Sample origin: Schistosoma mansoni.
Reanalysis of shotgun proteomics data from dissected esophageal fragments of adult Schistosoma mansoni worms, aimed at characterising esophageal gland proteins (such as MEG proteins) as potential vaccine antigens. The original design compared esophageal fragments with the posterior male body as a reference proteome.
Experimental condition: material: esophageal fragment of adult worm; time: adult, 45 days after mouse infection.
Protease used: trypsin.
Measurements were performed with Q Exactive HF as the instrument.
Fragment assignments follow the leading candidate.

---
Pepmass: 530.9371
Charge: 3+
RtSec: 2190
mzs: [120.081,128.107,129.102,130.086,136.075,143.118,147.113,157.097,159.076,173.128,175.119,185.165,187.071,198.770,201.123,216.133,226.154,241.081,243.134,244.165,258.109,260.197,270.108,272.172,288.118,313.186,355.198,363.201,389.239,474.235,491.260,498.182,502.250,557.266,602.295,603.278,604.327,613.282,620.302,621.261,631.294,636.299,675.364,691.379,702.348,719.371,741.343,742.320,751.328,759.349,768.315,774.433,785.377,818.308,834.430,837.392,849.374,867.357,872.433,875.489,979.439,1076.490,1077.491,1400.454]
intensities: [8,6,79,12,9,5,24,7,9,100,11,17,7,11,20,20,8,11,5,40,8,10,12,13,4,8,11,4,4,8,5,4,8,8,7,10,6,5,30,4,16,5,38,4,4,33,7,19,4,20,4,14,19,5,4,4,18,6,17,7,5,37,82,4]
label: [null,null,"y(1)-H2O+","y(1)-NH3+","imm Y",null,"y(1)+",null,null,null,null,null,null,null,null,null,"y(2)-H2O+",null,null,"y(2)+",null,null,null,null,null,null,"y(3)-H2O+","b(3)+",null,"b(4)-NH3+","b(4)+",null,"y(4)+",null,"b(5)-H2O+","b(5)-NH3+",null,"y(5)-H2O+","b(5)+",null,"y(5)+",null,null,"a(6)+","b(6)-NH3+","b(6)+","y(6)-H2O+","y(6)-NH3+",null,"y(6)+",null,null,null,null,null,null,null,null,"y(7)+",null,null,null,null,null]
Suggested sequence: KAYQEVLQEEEPK - near certain, 99%
Modified residues: none | Error: -2.7 ppm | Explained intensity: 40% | Bond coverage: 9 of 12